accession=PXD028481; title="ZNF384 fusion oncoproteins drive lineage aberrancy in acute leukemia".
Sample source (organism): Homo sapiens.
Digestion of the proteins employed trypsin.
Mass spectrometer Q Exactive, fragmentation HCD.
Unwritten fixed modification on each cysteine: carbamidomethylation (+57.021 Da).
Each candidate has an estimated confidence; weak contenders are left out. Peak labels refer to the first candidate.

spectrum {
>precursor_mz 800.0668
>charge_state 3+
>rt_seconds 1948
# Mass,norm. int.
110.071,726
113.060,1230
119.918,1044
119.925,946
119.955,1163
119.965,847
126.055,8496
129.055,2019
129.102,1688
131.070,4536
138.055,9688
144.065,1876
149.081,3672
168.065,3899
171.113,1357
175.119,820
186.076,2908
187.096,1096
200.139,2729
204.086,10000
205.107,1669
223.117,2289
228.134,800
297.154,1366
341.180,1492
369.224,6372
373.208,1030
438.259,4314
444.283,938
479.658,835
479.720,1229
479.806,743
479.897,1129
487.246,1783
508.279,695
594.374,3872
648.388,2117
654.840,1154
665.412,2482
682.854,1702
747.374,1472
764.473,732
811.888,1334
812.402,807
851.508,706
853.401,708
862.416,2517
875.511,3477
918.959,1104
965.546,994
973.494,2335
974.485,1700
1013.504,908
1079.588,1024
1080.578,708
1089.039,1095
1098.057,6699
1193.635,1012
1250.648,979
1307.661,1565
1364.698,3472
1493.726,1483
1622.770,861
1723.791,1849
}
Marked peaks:
ion	m/z
y1 +R	175.119
y3 +PP	369.224
y5 +PK	594.374
y6 +A	665.412
y7 +V	764.473
y8 +S	851.508
y10 +GG	965.546
y12 +GG	1079.588
y14 +GG	1193.635
y15 +G	1250.648
y16 +G	1307.661
y17 +G	1364.698
y17++	682.854
y18 +E	1493.726
y18++	747.374
y19 +E	1622.770
y19++	811.888
y20++ +T	862.416
y21++ +L	918.959
b2 +VA	171.113
y6-NH3	648.388
y20-H2O++	853.401
b4-H2O	341.180
ox HexNAc fragment	138.055
ox HexNAc fragment	144.065
ox HexNAc-2H2O	168.065
ox HexNAc-H2O	186.076
ox HexNAc	204.086
Y0++	1098.057
internal ASTL	373.208
Call: VASTLTEEGGGGGGGGGSVAPKPPR + O-linked sugar of composition HexNAc1 (+203.079 Da) (site open) - strong